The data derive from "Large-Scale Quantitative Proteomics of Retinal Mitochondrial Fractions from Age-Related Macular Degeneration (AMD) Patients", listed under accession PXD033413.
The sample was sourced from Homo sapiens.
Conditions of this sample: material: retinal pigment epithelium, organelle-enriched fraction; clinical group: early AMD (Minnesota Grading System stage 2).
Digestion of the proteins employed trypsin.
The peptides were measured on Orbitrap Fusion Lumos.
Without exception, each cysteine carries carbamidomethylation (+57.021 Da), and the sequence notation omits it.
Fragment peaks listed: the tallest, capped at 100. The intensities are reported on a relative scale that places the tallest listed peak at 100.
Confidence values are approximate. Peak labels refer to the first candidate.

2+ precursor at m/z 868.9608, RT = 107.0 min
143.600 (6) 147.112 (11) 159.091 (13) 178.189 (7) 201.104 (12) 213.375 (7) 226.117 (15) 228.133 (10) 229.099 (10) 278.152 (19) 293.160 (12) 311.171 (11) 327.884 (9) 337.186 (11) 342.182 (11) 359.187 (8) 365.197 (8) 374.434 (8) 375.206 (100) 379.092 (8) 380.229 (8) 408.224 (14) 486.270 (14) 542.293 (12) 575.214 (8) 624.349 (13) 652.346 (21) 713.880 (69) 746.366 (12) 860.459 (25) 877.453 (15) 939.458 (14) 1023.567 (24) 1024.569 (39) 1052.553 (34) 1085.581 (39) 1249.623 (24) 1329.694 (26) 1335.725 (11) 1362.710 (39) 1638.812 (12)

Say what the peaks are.
mz,ion
147.112,y(1)+ +K
278.152,y(2)+ +M
375.206,y(3)+ +P
860.459,y(7)+
1085.581,y(9)+ +PQ
1329.694,y(11)+ +PF
713.880,y(12)++ +P
311.171,b(3)+ +(-17.03)-QKA
408.224,b(4)+ +P
652.346,b(6)+ +PF
877.453,b(8)+ +PQ
1249.623,b(11)+ +PQF
1362.710,b(12)+ +I
293.160,b(3)-H2O+
380.229,a(4)+
624.349,a(6)+
201.104,internal PM-CO
226.117,internal PQ
229.099,internal PM
342.182,internal PPF
486.270,internal PQFI

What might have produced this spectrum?
1) (-17.03)-QKAPPFPQPQFIPMK [99%]

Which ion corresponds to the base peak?
The m/z 375.206 peak is y(3)+, meaning the last 3 residues (PMK), charge 1+.

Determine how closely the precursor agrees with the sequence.
Calculated m/z 868.9633 implies an error of -2.8 ppm.